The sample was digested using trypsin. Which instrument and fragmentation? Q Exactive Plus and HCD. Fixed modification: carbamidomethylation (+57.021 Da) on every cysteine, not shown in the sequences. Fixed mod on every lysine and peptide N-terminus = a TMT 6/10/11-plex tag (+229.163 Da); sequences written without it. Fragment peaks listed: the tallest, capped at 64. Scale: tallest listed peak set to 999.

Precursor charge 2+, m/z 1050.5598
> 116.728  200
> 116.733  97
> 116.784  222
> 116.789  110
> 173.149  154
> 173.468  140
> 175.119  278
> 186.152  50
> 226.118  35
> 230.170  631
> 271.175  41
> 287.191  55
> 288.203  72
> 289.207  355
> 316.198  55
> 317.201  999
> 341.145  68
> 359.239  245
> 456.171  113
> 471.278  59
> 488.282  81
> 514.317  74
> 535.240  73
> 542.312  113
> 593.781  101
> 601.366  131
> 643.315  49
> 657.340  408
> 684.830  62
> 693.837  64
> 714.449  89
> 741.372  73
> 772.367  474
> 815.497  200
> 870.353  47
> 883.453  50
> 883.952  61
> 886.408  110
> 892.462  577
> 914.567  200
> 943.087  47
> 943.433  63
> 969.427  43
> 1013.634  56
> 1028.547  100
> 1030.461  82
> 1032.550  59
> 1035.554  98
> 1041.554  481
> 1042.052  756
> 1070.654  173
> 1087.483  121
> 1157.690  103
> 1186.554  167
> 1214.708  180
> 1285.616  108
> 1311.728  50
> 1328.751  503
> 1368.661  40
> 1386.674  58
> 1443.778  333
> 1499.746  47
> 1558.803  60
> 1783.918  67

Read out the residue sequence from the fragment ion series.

The precursor's neutral mass is 2099.105 Da, given m/z 1050.5598 and charge 2+.

From the C-terminus, the y series, with water plus one proton (19.018) as its origin:
y1 175.119: +156.101 = R
y2 288.203: +113.084 = L/I
y3 359.239: +71.036 = A
y4 488.282: +129.043 = E
y5 601.366: +113.084 = L/I
y6 714.449: +113.083 = L/I
y7 815.497: +101.048 = T
y8 914.567: +99.070 = V
y9 1013.634: +99.067 = V
y10 1070.654: +57.020 = G
y11 1157.690: +87.036 = S
y12 1214.708: +57.018 = G
y13 1328.751: +114.043 = N
y14 1443.778: +115.027 = D
y15 1558.803: +115.025 = D
y(n) 1783.918: +225.115 = perhaps P + Q (order unknown)
Whole peptide (MH+) minus the last y ion: 316.19 = S with the terminal +229.16

b-ion series, N-terminus onward, starting at 1.007 (a proton):
b1 317.201: +316.194 = S with the terminal +229.16
b3 471.278: +154.077 = perhaps G + P (order unknown)
b4 542.312: +71.034 = A
b5 657.340: +115.028 = D
b6 772.367: +115.027 = D
b7 886.408: +114.041 = N
b8 943.433: +57.025 = G
b9 1030.461: +87.028 = S
b10 1087.483: +57.022 = G
b11 1186.554: +99.071 = V
b12 1285.616: +99.062 = V
b13 1386.674: +101.058 = T
b14 1499.746: +113.072 = L/I

From these steps alone: S<154.077>ADDNGSGVVTLLEALR. L is written for L/I.

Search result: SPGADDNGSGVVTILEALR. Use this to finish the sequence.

154.077 Da is PG, whose residues add up to 154.074.
Its calculated mass is 2099.106 Da, and the precursor gives 2099.105.

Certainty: 0.99
Fragment assignments:
  175.119 y1
  226.118 internal PGA
  230.170 intact tag
  271.175 y2-NH3
  288.203 y2
  289.207 a1
  317.201 b1
  341.145 internal PGAD
  359.239 y3
  456.171 internal PGADD
  471.278 b3
  488.282 y4
  514.317 a4
  542.312 b4
  601.366 y5
  657.340 b5
  714.449 y6
  772.367 b6
  815.497 y7
  883.453 y18-H2O^2
  883.952 y18-NH3^2
  886.408 b7
  892.462 y18^2
  914.567 y8
  943.433 b8
  1013.634 y9
  1030.461 b9
  1041.554 precursor-H2O^2
  1042.052 precursor-NH3^2
  1070.654 y10
  1087.483 b10
  1157.690 y11
  1186.554 b11
  1214.708 y12
  1285.616 b12
  1311.728 y13-NH3
  1328.751 y13
  1368.661 b13-H2O
  1386.674 b13
  1443.778 y14
  1499.746 b14
  1558.803 y15
  1783.918 y18